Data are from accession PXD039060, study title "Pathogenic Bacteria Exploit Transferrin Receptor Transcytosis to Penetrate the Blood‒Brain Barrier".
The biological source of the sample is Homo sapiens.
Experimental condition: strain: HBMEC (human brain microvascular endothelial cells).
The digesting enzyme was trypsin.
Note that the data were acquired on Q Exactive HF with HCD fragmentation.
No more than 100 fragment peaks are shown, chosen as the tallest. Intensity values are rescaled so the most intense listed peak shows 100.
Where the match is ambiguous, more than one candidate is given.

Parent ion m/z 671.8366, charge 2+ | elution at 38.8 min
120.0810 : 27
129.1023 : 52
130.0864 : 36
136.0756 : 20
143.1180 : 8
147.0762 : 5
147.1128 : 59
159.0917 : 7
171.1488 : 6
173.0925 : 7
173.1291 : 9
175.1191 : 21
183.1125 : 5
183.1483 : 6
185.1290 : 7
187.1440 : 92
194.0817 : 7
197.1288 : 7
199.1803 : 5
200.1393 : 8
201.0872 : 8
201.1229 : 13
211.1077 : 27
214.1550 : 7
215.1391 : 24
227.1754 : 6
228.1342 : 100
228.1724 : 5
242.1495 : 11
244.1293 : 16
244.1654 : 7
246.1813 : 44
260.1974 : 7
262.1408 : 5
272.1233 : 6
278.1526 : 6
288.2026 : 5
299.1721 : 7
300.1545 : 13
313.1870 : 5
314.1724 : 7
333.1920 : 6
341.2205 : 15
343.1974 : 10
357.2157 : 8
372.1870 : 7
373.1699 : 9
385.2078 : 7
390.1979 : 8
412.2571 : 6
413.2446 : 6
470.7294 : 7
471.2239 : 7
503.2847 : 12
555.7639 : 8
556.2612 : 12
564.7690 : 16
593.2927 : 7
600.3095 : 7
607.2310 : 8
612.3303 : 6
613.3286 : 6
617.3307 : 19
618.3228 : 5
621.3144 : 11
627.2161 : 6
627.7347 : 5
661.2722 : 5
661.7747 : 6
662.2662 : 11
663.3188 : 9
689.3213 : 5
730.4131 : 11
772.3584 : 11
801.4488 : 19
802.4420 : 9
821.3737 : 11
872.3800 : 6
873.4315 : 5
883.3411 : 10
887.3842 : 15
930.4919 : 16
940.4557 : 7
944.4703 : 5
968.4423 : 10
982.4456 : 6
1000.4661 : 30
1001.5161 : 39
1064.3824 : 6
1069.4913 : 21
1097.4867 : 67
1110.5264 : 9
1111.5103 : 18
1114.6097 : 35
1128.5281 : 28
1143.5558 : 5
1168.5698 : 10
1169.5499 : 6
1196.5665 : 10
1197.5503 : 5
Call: TLQLDNNFEVK with a sodium ion in place of a proton (+21.982 Da) (unlocalised), very likely
From protein: Pre-mRNA-processing factor 19 (PRPF19, Q9UMS4) | Location: 429-439
Interpreted peaks:
187.1440: a2
1097.4867: b9
147.1128: y1
129.1023: y1-H2O
246.1813: y2
130.0864: y1-NH3
1000.4661: y8
1128.5281: y9
120.0810: imm. F
215.1391: b2
1069.4913: a9
1111.5103: y9-NH3
564.7690: y9++
887.3842: y7
556.2612: y9-NH3++
242.1495: LQ internal
821.3737: b7
621.3144: y10++
343.1974: b3
1196.5665: b10
968.4423: b8
663.3188: prec-NH3++
1110.5264: y9-H2O
555.7639: y9-H2O++
357.2157: y3-H2O
197.1288: b2-H2O
593.2927: b5
940.4557: a8
214.1550: LQ-CO internal
228.1724: y2-H2O
689.3213: b6-H2O
618.3228: y5-H2O